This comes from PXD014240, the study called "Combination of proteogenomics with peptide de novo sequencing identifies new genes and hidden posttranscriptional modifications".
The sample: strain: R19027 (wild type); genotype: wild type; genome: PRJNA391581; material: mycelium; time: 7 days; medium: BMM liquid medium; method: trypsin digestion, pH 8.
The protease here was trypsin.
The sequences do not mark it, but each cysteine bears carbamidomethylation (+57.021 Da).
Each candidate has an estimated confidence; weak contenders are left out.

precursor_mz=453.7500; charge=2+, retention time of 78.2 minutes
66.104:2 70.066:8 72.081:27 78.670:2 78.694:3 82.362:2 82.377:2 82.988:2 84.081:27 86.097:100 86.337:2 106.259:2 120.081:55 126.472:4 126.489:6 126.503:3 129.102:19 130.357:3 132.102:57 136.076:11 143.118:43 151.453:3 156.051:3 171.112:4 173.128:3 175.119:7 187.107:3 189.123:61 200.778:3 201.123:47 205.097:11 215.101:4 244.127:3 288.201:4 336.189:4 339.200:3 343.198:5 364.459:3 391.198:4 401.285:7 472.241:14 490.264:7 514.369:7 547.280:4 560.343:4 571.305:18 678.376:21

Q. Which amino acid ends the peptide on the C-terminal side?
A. L/I, that is, leucine or isoleucine.

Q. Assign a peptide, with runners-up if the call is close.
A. DLKDVFGL
Conf.: confident, 98%

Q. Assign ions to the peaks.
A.
y1 132.102
y2 189.123
y3 336.189
y6 678.376
b4 472.241
b5 571.305
y2-18 171.112
b3-18 339.200
a2 201.123
int. DV-28 187.107
int. FG 205.097
int. DV 215.101
int. KD 244.127
int. KDV 343.198
int. KDVF 490.264
Imm-V 72.081
Imm-K-17 84.081
Imm-L/I 86.097
Imm-F 120.081

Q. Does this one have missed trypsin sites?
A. Total missed: 1 (after K3).

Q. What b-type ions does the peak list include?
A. b4 and b5.

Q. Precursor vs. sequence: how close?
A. The deviation from the calculated m/z of 453.7502 is -0.4 ppm.